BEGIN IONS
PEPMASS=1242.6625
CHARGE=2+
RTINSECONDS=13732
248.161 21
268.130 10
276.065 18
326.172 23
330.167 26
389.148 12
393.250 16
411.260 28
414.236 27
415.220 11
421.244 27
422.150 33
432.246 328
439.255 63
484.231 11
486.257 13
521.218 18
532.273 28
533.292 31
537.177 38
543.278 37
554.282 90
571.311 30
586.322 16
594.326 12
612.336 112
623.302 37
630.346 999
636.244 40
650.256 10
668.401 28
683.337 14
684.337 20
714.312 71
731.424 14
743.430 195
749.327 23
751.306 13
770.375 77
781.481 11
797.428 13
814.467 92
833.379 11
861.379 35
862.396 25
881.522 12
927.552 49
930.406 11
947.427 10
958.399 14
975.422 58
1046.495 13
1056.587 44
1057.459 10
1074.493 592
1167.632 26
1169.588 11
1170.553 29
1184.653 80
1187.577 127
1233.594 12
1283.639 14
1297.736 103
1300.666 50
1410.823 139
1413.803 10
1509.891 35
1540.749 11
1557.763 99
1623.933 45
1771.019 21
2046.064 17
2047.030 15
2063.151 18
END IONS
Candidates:
- [-17.0265]-QLTIDC[+57.0215]FNVLLQELAIPTPSTK [0.99]
Modifications: cyclisation to pyroglutamate on the N-terminus and carbamidomethylation on C6; Calculated monoisotopic mass: 2483.2982 Da; Error: +4.9 ppm; Share of listed intensity explained: 86%; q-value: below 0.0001; Measured neutral mass: 2483.310 Da; Order not shown by the fragments: Q1-T3, P19-S20, T21-K22
What each peak is:
248.161: y(2)
276.065: int(DC[+57.0215])
326.172: b(3)
330.167: int(TID)
389.148: int(IDC[+57.0215])
411.260: a(4)
414.236: y(4)-H2O
415.220: y(4)-NH3
421.244: b(4)-H2O
422.150: int(C[+57.0215]FN)
432.246: y(4)
439.255: b(4)
521.218: int(C[+57.0215]FNV)
533.292: y(5)
537.177: int(DC[+57.0215]FN)
554.282: b(5)
612.336: y(6)-H2O
630.346: y(6)
714.312: b(6)
743.430: y(7)
814.467: y(8)
861.379: b(7)
927.552: y(9)
947.427: a(8)
958.399: b(8)-NH3
975.422: b(8)
1046.495: a(9)
1056.587: y(10)
1057.459: b(9)-NH3
1074.493: b(9)
1167.632: y(11)-NH3
1170.553: b(10)-NH3
1184.653: y(11)
1187.577: b(10)
1283.639: b(11)-NH3
1297.736: y(12)
1300.666: b(11)
1410.823: y(13)
1509.891: y(14)
1540.749: b(13)-NH3
1557.763: b(13)
1623.933: y(15)
2046.064: y(18)

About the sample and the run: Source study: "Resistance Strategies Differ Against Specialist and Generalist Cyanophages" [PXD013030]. Experimental condition: organism: Synechococcus; treatment: cyanophage infection. Protease: trypsin. MS2 spectra: HCD, acquired on Q Exactive.